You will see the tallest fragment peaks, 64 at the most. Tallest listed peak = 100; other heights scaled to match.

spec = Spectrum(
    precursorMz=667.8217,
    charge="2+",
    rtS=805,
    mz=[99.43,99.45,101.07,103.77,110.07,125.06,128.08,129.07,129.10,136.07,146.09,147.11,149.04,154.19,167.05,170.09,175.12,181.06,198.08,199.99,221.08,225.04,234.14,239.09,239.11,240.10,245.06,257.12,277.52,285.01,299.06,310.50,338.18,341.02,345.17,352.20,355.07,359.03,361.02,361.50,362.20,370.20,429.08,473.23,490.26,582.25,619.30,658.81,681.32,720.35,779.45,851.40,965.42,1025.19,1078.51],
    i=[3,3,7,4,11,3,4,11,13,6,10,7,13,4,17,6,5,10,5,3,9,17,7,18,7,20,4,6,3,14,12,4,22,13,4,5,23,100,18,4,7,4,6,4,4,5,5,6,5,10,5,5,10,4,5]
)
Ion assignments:
- 147.11: y1
- 234.14: y2
- 362.20: y3
- 490.26: y4
- 619.30: y5
- 720.35: y6
- 851.40: y7
- 965.42: y8
- 1078.51: y9
- 257.12: b2
- 370.20: b3
- 129.10: y1-H2O
- 345.17: y3-NH3
- 473.23: y4-NH3
- 239.11: b2-H2O
- 240.10: b2-NH3
- 352.20: b3-H2O
- 101.07: a1
- 658.81: precursor-H2O^2+
Rank 1: QQLNMTEQQSK
ID confidence: 99%
Not ruled out: none
Calculated mass: 1333.6296 Da | Matched intensity: 25% | Bond coverage: 9 of 10 | Source protein: Golgin A3 (GOLGA3, A0A8C0PBI3) | Position in protein: 1295-1305 | Observed mass: 1333.629 Da

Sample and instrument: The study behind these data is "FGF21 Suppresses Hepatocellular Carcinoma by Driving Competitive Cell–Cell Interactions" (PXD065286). Source organism: Canis lupus familiaris. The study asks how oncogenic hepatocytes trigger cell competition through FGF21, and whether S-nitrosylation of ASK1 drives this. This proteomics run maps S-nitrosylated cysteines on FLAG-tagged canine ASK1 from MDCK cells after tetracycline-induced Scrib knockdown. The sample: strain: MDCK; material: cells; genotype: FLAG-tagged ASK1 stable expression with tetracycline-inducible Scrib shRNA; extract: biotin switch, anti-FLAG immunoprecipitation of ASK1, trypsin digest. The digesting enzyme was trypsin. Instrument = Q Exactive.